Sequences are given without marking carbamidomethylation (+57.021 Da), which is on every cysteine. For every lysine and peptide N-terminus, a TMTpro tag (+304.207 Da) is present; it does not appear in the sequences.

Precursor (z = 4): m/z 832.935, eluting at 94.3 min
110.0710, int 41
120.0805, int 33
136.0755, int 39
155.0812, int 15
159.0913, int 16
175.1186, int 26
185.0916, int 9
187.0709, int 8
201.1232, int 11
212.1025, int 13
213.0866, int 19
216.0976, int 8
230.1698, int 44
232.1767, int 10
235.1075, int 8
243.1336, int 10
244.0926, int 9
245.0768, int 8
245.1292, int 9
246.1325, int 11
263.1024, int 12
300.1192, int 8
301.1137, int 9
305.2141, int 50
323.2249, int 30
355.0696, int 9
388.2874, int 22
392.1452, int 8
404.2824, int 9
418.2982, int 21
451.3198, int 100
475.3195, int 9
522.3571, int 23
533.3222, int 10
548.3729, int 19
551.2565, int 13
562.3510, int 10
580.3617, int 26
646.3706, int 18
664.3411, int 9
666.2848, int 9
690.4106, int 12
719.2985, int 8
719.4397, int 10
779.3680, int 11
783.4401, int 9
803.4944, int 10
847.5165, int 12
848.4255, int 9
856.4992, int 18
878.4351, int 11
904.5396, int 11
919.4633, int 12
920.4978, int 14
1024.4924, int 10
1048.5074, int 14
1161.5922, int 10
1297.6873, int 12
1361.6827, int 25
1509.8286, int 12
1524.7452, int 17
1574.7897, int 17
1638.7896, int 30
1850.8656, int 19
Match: M(ox)AFIHPATGDYNPDLVQAYGPGLEK
Match confidence: probable
Mods: oxidation on M1; Calculated monoisotopic mass: 3327.7095 Da; Matched intensity: 47%; Backbone bonds with an ion: 10 of 24; From protein: Filamin-B (Flnb, Q80X90); Location: 633-657; Organism: Mus musculus; Order not shown by the fragments: M1-I4, P6-D10, P13-D14, L15-Y19, P21-L23
Interpreted peaks: 110.07 [imm H], 120.08 [imm F], 136.08 [imm Y], 212.10 [GPG internal], 305.21 [whole tag], 451.32 [y1], 562.35 [y2-H2O], 580.36 [y2], 719.44 [b4-CH4SO], 783.44 [b4], 847.52 [y5], 856.50 [b5-CH4SO], 904.54 [y6], 920.50 [b5], 1297.69 [b10-CH4SO], 1361.68 [b10], 1524.75 [b11], 1574.79 [b12-CH4SO], 1638.79 [b12], 1850.87 [b14]

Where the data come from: The specimen is from Mus musculus. The sample: material: chondrocytes; extract: total protein (unenriched); fraction: 04. The protease here was trypsin. Spectra were acquired on Orbitrap Fusion Lumos.